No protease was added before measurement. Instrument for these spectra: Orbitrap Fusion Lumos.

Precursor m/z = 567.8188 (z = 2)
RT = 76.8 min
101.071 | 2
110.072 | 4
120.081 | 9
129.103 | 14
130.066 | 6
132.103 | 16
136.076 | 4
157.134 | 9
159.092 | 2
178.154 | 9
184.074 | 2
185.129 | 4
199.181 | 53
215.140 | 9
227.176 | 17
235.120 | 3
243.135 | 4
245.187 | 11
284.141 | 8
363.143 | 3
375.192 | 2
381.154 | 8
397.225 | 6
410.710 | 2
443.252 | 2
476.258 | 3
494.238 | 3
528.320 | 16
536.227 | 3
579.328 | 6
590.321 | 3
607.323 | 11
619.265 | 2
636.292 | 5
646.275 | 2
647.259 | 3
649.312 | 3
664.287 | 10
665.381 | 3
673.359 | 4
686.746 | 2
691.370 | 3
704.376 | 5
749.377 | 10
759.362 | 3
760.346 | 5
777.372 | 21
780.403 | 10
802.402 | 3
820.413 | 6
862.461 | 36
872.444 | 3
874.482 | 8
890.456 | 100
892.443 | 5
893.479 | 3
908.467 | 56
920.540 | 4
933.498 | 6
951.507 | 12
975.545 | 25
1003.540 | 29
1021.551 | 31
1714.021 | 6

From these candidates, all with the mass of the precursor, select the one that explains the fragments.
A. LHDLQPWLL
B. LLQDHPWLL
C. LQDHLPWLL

Candidate B: LLQDHPWLL. Totals of matched b and y ions: 8 for A, 12 for B and 10 for C.

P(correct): 0.99
Ion assignments: 101.071 [imm. Q], 110.072 [imm. H], 132.103 [y1+], 159.092 [imm. W], 199.181 [a2+], 227.176 [b2+], 235.120 [internal HP], 245.187 [y2+], 284.141 [internal PW], 381.154 [internal QDH], 397.225 [internal PWL], 494.238 [internal LQDH], 528.320 [y4+], 536.227 [internal DHPW], 579.328 [a5+], 607.323 [b5+], 665.381 [y5+], 704.376 [b6+], 780.403 [y6+], 862.461 [a7+], 872.444 [b7-H2O+], 890.456 [b7+], 908.467 [y7+], 975.545 [a8+], 1003.540 [b8+], 1021.551 [y8+]